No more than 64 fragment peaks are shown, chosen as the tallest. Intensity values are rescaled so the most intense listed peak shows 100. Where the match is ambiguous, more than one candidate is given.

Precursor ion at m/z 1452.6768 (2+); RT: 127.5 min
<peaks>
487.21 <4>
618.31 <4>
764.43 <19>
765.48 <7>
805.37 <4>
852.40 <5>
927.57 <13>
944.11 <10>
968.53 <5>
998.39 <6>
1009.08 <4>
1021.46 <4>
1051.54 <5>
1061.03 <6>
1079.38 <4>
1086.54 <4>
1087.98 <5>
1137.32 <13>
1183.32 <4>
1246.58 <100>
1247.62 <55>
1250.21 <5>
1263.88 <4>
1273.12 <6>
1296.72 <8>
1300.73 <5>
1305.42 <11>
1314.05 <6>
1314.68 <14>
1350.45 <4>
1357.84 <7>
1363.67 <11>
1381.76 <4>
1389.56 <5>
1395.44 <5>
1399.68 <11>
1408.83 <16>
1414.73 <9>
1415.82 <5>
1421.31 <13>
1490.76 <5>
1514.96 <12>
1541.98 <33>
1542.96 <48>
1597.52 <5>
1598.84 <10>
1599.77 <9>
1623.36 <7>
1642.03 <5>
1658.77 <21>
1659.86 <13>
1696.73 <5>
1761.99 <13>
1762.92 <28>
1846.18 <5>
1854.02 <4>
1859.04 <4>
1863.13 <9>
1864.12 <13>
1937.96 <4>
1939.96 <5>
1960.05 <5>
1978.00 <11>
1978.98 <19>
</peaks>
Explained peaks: y7 764.43, y7 isotope 765.48, y8 927.57, b10 1246.58, b10 isotope 1247.62, b23²⁺ 1357.84, y12 1363.67, a12 1414.73, b13 1541.98, b14 1598.84, b14 isotope 1599.77, y15 1658.77, y15 isotope 1659.86, b15 1761.99, b16 1863.13, b17-H2O 1960.05, b17 1978.00
Proposed sequence: YDRPTFYTSDPVVGYTDYPFLESTA [highly likely]
Mods: none | Monoisotopic mass: 2903.3178 Da | Intensity explained: 48% | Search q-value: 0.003 | Protein: 12-oxophytodienoate reductase 1 (OPR1, Q8LAH7) | Taxon: Arabidopsis thaliana | Measured neutral mass: 2903.339 Da

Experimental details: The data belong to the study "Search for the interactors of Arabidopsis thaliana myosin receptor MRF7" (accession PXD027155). In terms of species, the sample is from Arabidopsis thaliana. Experimental condition: strain: Col-0; material: whole seedlings; genotype: overexpression of GFP-ΔMRF7 (lacking DUF593); treatment: GFP-Trap pull-down; time: 2 weeks; medium: half-strength MS agar; extract: GFP-Trap co-immunoprecipitate, in-gel trypsin digest. Peptides were produced with trypsin as the protease. Note that the data were acquired on LTQ Orbitrap Velos with CID fragmentation. The fragment scans are low resolution (about ±0.5 m/z).